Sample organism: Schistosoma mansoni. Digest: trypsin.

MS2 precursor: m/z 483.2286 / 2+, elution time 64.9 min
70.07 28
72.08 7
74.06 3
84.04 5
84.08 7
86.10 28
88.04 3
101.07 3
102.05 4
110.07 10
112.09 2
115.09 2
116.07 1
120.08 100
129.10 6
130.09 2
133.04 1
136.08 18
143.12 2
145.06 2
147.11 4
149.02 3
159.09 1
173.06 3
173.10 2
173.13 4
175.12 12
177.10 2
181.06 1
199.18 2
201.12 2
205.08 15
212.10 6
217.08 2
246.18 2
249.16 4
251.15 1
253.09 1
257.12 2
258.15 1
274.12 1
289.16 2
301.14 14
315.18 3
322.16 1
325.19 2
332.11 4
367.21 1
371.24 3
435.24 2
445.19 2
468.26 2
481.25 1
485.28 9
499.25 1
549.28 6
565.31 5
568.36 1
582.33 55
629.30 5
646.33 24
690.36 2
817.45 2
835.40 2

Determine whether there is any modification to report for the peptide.
Yes, record oxidation on M7.

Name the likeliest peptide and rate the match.
DGFPNLM[+15.9949]R
Reliability: 99%
Other possibilities: nothing close

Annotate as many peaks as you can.
70.07 imm. P; 86.10 imm. L/I; 88.04 a1; 112.09 imm. R-NH3; 120.08 imm. F; 145.06 a2; 173.06 b2; 175.12 y1; 212.10 internal PN; 258.15 y2-CH4SO; 322.16 y2; 325.19 internal PNL; 371.24 y3-CH4SO; 435.24 y3; 485.28 y4-CH4SO; 549.28 y4; 582.33 y5-CH4SO; 629.30 y5-NH3; 646.33 y5

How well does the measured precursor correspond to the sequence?
The error is -1.0 ppm relative to the theoretical m/z of 483.2291.

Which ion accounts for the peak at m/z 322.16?
The signal at m/z 322.16 corresponds to y2, namely the last 2 residues (MR), charge 1+.